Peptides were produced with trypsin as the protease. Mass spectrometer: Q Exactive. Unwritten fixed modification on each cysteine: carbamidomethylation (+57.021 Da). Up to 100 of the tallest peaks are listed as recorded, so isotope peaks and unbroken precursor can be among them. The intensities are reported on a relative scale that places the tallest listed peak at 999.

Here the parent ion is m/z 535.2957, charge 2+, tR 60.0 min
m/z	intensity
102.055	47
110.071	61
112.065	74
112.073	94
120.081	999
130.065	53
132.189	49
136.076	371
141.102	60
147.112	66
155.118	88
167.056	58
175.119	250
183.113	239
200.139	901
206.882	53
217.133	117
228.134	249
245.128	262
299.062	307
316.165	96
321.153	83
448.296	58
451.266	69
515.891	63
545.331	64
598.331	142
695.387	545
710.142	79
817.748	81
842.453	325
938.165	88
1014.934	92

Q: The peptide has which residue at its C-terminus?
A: R = arginine.

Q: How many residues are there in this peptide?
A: Number of residues: 8.

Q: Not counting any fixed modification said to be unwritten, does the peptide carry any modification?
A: Negative.

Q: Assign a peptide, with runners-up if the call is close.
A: {"NIFPFIYR": "99%"}

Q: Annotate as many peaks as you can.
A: 120.081 -> F immonium, 200.139 -> a2, 695.387 -> y5, 136.076 -> Y immonium, 842.453 -> y6, 245.128 -> int. FP, 175.119 -> y1, 228.134 -> b2, 598.331 -> y4, 217.133 -> int. FP-CO, 321.153 -> y2-NH3, 451.266 -> y3

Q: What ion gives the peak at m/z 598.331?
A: Assignment for m/z 598.331: y4, i.e. the last 4 residues (FIYR), charge 1+.